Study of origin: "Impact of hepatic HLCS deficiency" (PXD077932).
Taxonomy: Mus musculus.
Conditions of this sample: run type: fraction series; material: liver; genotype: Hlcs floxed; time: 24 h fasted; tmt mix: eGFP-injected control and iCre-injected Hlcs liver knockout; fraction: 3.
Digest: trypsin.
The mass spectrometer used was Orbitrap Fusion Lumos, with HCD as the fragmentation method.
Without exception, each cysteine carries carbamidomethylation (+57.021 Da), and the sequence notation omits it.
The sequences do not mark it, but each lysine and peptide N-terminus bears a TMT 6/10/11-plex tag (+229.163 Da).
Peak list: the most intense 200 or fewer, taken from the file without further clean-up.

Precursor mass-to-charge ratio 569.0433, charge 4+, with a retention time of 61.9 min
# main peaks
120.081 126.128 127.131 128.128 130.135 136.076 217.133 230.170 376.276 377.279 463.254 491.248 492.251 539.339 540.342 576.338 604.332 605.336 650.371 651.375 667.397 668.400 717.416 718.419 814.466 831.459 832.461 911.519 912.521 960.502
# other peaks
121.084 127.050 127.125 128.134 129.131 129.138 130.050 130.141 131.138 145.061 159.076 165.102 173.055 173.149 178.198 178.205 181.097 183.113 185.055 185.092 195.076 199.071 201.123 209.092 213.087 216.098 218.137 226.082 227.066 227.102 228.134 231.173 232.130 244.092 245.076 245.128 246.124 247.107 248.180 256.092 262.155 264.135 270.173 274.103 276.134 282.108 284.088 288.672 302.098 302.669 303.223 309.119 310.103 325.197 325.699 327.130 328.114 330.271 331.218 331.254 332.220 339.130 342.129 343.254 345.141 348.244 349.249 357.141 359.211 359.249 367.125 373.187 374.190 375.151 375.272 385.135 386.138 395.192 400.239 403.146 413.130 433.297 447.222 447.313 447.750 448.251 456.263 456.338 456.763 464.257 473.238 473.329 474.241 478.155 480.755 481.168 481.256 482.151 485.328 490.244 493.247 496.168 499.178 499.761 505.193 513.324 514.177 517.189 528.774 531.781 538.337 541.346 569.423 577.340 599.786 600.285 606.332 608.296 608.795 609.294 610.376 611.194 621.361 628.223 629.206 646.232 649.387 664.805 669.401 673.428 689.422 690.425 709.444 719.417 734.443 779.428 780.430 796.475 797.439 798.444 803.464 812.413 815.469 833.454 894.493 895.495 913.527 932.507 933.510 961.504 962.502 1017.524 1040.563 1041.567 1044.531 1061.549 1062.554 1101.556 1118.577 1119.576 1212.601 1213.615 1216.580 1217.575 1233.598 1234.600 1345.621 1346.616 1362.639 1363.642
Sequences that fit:
1) TCLLNETGDEPFQYK - 99%
Formula: C95[13C]8H159N21[15N]2O32S | Theoretical neutral mass: 2272.1451 Da | Precursor error: -0.5 ppm | Explained intensity: 84% | Backbone bonds with an ion: 14 of 14 | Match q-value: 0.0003 | Stretches of unproven order: none
Fragment ions: 120.081 is imm. F, 121.084 is imm. F iso1, 126.128 is tag reporter, 127.125 is tag reporter, 127.131 is tag reporter, 128.128 is tag reporter, 128.134 is tag reporter, 129.131 is tag reporter, 129.138 is tag reporter, 130.135 is tag reporter, 130.141 is tag reporter, 131.138 is tag reporter, 136.076 is imm. Y, 145.061 is GD-CO internal, 159.076 is TG internal, 173.055 is GD internal, 209.092 is EP-H2O internal, 216.098 is NE-CO internal, 217.133 is PF-CO internal, 218.137 is PF-CO internal iso1, 226.082 is NE-H2O internal, 227.066 is DE-H2O internal, 227.102 is EP internal, 228.134 is LN internal, 230.170 is whole tag, 231.173 is whole tag iso1, 244.092 is NE internal, 245.076 is DE internal, 245.128 is PF internal, 256.092 is TGD-H2O internal, 270.173 is y2++, 274.103 is TGD internal, 276.134 is FQ internal, 284.088 is GDE-H2O internal, 302.098 is GDE internal, 303.223 is a1+, 327.130 is NET-H2O internal, 331.218 is b1+, 332.220 is b1+ iso1, 342.129 is DEP internal, 345.141 is NET internal, 359.249 is y1-NH3+, 373.187 is PFQ internal, 374.190 is PFQ internal iso1, 376.276 is y1+, 377.279 is y1+ iso1, 403.146 is ETGD internal, 447.750 is y5-NH3++, 448.251 is y5-NH3++ iso1, 456.263 is y5++, 456.763 is y5++ iso1, 463.254 is a2+, 464.257 is a2+ iso1, 473.238 is b2-H2O+, 474.241 is b2-H2O+ iso1, 491.248 is b2+, 492.251 is b2+ iso1, 539.339 is y2+, 540.342 is y2+ iso1, 541.346 is y2+ iso2, 576.338 is a3+, 577.340 is a3+ iso1, 604.332 is b3+, 605.336 is b3+ iso1, 649.387 is y3-H2O+, 650.371 is y3-NH3+, 651.375 is y3-NH3+ iso1, 667.397 is y3+, 668.400 is y3+ iso1, 669.401 is y3+ iso2, 689.422 is a4+, 690.425 is a4+ iso1, 717.416 is b4+, 718.419 is b4+ iso1, 719.417 is b4+ iso2, 797.439 is y4-NH3+, 798.444 is y4-NH3+ iso1, 803.464 is a5+, 814.466 is y4+, 815.469 is y4+ iso1, 831.459 is b5+, 832.461 is b5+ iso1, 894.493 is y5-NH3+, 895.495 is y5-NH3+ iso1, 911.519 is y5+, 912.521 is y5+ iso1, 913.527 is y5+ iso2, 932.507 is a6+, 933.510 is a6+ iso1, 960.502 is b6+, 961.504 is b6+ iso1, 962.502 is b6+ iso2, 1040.563 is y6+, 1041.567 is y6+ iso1, 1044.531 is b7-NH3+, 1061.549 is b7+, 1062.554 is b7+ iso1, 1118.577 is b8+, 1119.576 is b8+ iso1, 1212.601 is y8+, 1213.615 is y8+ iso1, 1216.580 is b9-NH3+, 1217.575 is b9-NH3+ iso1, 1233.598 is b9+, 1234.600 is b9+ iso1, 1345.621 is b10-NH3+, 1346.616 is b10-NH3+ iso1, 1362.639 is b10+, 1363.642 is b10+ iso1